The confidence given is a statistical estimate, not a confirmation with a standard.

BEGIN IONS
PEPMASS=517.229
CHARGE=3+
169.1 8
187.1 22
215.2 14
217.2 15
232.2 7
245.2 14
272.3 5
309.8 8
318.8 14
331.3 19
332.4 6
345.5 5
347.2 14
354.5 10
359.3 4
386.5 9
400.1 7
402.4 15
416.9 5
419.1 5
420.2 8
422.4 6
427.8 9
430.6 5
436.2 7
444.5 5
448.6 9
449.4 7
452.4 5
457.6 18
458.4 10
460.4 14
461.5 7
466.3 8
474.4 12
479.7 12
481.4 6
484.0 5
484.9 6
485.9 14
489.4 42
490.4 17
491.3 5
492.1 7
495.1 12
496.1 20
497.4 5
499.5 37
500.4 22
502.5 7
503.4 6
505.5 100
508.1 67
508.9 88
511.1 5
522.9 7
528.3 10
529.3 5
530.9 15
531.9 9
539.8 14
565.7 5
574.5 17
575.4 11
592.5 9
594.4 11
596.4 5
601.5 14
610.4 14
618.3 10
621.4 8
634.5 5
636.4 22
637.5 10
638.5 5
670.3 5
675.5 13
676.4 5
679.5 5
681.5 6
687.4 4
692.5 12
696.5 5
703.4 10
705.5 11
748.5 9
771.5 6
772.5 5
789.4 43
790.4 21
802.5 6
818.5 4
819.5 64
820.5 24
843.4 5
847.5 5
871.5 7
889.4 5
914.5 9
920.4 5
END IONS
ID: EEHNADFAM(ox)SAGVR - 99%
PTMs: oxidation on M9 | Molecular formula: C63H96N20O24S | Monoisotopic mass: 1548.6627 Da | Bond coverage: 6 of 13
What each peak is: y(3) at 331.3 | y(4) at 402.4 | y(5) at 489.4 | y(6) at 636.4 | y(6) 2+ at 318.8 | y(7) 2+ at 354.5 | y(8) 2+ at 427.8 | b(6) at 696.5 | b(7) at 843.4 | b(7) 2+ at 422.4 | b(8) at 914.5 | b(8) 2+ at 457.6 | b(11) 2+ at 610.4 | b(11)-H2O 2+ at 601.5 | y(5) 13C at 490.4 | y(6) 13C at 637.5

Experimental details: The study covers Bathymodiolus thermophilus and Bathymodiolus azoricus. Recorded for this sample: material: gill tissue. For digestion, trypsin was used. Fragments were measured at unit resolution, so match them within 0.5 m/z.